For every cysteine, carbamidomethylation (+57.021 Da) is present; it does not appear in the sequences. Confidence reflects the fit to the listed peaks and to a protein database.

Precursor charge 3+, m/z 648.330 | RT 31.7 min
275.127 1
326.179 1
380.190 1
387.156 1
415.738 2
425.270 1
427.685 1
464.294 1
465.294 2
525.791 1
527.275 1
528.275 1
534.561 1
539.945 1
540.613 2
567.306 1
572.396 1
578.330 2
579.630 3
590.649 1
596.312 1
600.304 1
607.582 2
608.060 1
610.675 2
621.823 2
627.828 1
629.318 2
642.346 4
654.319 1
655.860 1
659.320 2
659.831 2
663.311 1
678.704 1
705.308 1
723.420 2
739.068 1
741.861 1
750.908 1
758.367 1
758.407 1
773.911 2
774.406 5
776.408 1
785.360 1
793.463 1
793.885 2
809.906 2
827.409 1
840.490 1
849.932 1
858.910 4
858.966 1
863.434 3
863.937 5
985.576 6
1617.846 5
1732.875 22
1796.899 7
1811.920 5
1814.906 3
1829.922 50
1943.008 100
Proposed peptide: LPDATKGCDHLRDVFAK
Probability correct: 0.99
Mods: only the fixed ones
Chemical formula: C84H135N25O26S
Theoretical neutral mass: 1941.9731 Da
Matched intensity: 72%
Measured neutral mass: 1941.968 Da
Stretches of unproven order: T5-D9, H10-D13, V14-F15
Ion assignments: 464.29 = y4; 985.58 = y8; 773.91 = y13++; 1617.85 = y14; 1732.88 = y15; 1829.92 = y16; 326.18 = b3; 863.43 = b15++; 1796.90 = b16; 621.82 = y10-H2O++; 1811.92 = y16-H2O; 642.35 = p-H2O+++; 1943.01 = p; 863.94 = b15++ 13C

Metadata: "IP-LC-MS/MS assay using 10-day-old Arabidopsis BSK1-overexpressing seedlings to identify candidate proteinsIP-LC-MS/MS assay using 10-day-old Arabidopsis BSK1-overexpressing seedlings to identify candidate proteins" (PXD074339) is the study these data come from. Source species: Arabidopsis thaliana. Sample details: material: seedlings; time: 10 days; extract: anti-GFP immunoprecipitation. The proteins were cleaved with trypsin. How were the spectra acquired? On timsTOF Pro, using CID.